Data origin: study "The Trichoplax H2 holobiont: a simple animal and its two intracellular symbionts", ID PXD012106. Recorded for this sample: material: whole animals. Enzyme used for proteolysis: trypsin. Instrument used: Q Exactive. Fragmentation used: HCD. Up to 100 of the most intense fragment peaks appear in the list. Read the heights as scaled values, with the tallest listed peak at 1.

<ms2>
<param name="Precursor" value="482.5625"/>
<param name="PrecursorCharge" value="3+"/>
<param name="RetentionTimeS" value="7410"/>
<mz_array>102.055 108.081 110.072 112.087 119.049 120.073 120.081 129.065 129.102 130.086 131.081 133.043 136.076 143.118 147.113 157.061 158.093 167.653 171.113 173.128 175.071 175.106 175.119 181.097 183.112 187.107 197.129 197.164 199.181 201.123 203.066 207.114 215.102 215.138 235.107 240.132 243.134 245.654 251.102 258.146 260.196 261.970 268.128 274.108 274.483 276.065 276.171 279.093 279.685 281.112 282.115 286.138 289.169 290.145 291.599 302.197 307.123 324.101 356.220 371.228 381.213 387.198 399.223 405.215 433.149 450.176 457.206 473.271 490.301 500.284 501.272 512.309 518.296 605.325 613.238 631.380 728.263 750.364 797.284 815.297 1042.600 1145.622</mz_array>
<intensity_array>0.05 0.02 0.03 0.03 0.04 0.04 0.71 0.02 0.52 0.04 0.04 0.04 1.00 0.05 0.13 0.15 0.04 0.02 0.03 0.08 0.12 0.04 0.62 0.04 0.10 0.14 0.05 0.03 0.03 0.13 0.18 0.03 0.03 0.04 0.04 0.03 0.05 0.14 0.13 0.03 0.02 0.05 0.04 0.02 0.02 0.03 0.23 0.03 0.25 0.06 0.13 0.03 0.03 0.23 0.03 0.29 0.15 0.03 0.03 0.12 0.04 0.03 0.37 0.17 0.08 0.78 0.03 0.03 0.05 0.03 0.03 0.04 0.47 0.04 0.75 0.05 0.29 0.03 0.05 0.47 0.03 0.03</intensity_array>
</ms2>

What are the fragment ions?
102.055 is imm(E) | 112.087 is imm(R-NH3) | 120.081 is imm(F) | 133.043 is imm(C(cam)) | 136.076 is imm(Y) | 158.093 is y1-NH3+ | 173.128 is internal IS-CO | 175.071 is internal SD-CO | 175.119 is y1+ | 183.112 is internal IS-H2O | 201.123 is internal IS | 203.066 is internal SD | 215.138 is internal EI-CO | 240.132 is internal KE-H2O | 243.134 is internal EI | 258.146 is internal KE | 276.065 is internal C(+57.02)D | 276.171 is b2+ | 290.145 is y2+ | 307.123 is y4++ | 324.101 is internal YC(+57.02) | 356.220 is internal EII | 371.228 is internal KEI | 387.198 is b3-H2O+ | 405.215 is b3+ | 433.149 is y3-NH3+ | 450.176 is y3+ | 490.301 is a4+ | 500.284 is b4-H2O+ | 501.272 is b4-NH3+ | 518.296 is b4+ | 613.238 is y4+ | 631.380 is b5+ | 728.263 is y5+ | 797.284 is y6-H2O+ | 815.297 is y6+

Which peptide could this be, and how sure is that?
{"FKEIISDYC(+57.02)DR": "99%"}

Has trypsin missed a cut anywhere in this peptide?
1; cleavage was missed after K2.